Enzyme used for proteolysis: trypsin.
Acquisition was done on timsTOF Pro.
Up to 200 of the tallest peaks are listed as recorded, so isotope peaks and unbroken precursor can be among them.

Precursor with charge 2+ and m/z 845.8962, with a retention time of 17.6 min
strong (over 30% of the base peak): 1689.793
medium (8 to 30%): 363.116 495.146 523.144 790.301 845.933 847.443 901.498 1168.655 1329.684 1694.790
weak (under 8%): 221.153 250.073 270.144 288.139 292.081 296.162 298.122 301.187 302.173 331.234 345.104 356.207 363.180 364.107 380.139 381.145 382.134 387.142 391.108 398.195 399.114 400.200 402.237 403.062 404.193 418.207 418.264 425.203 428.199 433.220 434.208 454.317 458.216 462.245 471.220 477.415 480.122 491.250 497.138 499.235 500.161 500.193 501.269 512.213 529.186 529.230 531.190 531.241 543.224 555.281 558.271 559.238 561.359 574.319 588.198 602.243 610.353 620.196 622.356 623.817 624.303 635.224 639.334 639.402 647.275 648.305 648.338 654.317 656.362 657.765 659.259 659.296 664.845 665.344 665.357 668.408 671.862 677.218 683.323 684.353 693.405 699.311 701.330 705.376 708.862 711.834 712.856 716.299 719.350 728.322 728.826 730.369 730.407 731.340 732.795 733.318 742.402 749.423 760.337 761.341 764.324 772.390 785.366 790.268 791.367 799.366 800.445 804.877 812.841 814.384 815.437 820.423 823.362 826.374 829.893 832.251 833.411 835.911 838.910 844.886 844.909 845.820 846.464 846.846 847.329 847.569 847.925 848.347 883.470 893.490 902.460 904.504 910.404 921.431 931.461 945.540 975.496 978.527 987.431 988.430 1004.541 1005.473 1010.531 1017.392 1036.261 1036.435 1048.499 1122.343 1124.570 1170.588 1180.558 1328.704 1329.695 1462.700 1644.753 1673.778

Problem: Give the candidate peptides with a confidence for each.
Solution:
1) C[Carbamidomethyl]AMC[Carbamidomethyl]PGLPVDTASIAK | confident, 99%

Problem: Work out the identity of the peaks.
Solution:
331.234 → y3
418.264 → y4
705.376 → y7
901.498 → y9
1168.655 → y12
664.845 → y13++
730.369 → y14++
363.116 → b3
523.144 → b4
620.196 → b5
677.218 → b6
790.301 → b7
345.104 → b3-H2O
495.146 → a4